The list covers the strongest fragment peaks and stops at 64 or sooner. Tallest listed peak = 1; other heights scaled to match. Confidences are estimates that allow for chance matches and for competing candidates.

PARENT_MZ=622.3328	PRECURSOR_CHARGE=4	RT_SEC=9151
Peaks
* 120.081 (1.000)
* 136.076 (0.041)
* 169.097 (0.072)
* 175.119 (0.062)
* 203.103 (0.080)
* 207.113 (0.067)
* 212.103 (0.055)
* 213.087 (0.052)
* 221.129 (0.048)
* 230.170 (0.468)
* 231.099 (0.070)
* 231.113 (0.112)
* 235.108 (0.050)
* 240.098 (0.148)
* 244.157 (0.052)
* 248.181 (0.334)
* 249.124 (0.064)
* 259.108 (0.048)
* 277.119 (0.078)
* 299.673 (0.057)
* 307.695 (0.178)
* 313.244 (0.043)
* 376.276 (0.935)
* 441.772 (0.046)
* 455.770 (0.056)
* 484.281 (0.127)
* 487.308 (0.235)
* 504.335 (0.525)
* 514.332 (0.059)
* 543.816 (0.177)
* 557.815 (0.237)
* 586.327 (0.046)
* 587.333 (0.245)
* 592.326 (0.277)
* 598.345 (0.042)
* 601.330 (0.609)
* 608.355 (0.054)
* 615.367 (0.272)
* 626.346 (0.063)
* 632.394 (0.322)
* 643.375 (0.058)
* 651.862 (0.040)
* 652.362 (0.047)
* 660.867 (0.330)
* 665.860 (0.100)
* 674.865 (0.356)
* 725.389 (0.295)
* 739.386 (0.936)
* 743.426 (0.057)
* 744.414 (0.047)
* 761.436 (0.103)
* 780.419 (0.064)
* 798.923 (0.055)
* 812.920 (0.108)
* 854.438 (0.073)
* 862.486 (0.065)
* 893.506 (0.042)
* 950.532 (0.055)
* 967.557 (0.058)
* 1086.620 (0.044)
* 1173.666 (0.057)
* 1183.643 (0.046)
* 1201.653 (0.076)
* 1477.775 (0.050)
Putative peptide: (tmt)-QREPGLGFSFEFTEQQK(tmt)
Confidence: 0.99
Theoretical neutral mass: 2485.3007 Da | Mass error: +0.6 ppm | Intensity explained: 75% | Bonds covered: 13 of 16 | Protein match: Medium-chain specific acyl-CoA dehydrogenase, mitochondrial (ACADM, P11310) | Protein positions: 30-46 | Neutral mass: 2485.302 Da | Order taken from the database: Q1-R2, P4-L6
Fragment ions:
- F immonium, 120.081
- int TE-CO, 203.103
- int FS-CO, 207.113
- int TE-H2O, 213.087
- int FT-CO, 221.129
- cleaved tag, 230.170
- int TE, 231.099
- int FT-H2O, 231.113
- int FS, 235.108
- y2-NH3++, 244.157
- int FT, 249.124
- int FE-H2O, 259.108
- int FE, 277.119
- y1, 376.276
- b6++, 455.770
- b7++, 484.281
- y2-NH3, 487.308
- y2, 504.335
- b2, 514.332
- b8++, 557.815
- b9-H2O++, 592.326
- b9++, 601.330
- b3-NH3, 626.346
- y3, 632.394
- b3, 643.375
- b10-H2O++, 665.860
- b10++, 674.865
- b11++, 739.386
- y4-H2O, 743.426
- y4-NH3, 744.414
- y4, 761.436
- b5-NH3, 780.419
- b12++, 812.920
- b13-H2O++, 854.438
- y5, 862.486
- b6-NH3, 893.506
- b7-NH3, 950.532
- b7, 967.557
- a9, 1173.666
- b9-H2O, 1183.643
- b9, 1201.653
- b11, 1477.775

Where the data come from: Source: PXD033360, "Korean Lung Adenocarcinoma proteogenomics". Organism(s): Homo sapiens. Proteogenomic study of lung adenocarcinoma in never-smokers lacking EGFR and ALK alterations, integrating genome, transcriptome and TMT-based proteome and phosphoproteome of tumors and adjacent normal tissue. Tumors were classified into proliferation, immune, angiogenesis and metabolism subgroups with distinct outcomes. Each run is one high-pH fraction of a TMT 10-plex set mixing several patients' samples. Proteolysis: trypsin. Instrument: Q Exactive (fragmentation by HCD).